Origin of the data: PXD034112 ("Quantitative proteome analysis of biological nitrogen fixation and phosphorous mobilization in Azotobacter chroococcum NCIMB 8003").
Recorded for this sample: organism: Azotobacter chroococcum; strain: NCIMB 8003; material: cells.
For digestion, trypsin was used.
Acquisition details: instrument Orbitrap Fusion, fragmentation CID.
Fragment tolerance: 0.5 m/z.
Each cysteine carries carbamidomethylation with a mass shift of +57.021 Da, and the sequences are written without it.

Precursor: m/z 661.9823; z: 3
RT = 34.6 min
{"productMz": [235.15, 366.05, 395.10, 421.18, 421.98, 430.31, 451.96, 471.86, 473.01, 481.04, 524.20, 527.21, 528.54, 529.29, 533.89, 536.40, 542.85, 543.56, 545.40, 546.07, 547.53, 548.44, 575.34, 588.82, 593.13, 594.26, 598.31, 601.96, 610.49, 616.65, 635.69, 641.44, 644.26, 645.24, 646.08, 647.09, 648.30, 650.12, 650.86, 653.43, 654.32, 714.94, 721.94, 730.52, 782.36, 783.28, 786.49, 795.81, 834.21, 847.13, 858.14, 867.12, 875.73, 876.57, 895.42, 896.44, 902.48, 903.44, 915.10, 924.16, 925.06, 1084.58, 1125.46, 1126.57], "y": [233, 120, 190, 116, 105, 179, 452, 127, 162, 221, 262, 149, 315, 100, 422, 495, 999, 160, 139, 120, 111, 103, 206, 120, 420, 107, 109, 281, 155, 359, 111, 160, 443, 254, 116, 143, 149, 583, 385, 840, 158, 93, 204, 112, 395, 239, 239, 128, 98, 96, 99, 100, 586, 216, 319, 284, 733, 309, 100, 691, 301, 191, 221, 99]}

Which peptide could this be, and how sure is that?
HPGSTIHETELEEEYGR
Confidence in the match: near certain, 99%
Other possibilities: -

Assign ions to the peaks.
395.10: y(3), 524.20: y(4), 653.43: y(5), 782.36: y(6), 895.42: y(7), 1125.46: y(9), 847.13: y(14)++, 875.73: y(15)++, 924.16: y(16)++, 616.65: y(16)+++, 235.15: b(2), 430.31: b(8)++, 481.04: b(9)++, 545.40: b(10)++, 601.96: b(11)++, 915.10: y(16)-H2O++, 575.34: b(6)-H2O, 421.18: b(8)-H2O++, 471.86: b(9)-H2O++, 721.94: b(13)-H2O++, 786.49: b(14)-H2O++, 536.40: b(10)-H2O++ or y(13)+++, 654.32: y(5) 13C, 783.28: y(6) 13C, 1126.57: y(9) 13C

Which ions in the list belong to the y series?
y3, y4, y5, y6, y7, y9, y14, y15 and y16.

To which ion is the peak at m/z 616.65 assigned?
Ion: y(16)+++. m/z: 616.65. Corresponds to the last 16 residues (PGSTIHETELEEEYGR), charge 3+.

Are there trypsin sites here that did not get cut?
No.

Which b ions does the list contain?
b2, b8, b9, b10 and b11.